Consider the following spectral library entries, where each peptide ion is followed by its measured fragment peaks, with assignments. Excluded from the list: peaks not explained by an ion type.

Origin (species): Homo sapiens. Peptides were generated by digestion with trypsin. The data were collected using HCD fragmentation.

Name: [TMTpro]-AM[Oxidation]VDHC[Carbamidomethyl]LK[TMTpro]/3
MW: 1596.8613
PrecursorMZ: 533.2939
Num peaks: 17
305.213 36 whole tag
348.256 11 a1
376.250 42 b1
431.250 36 y4++
437.723 13 b5++
451.318 100 y1
459.287 23 b2-CH4SO
511.960 56 precursor-CH4SO+++
517.739 11 b6++
523.286 28 b2
527.292 13 precursor-H2O+++
558.356 19 b3-CH4SO
564.402 89 y2
673.384 97 b4-CH4SO
724.432 83 y3
737.379 56 b4
861.490 16 y4
Assignment confidence: 99%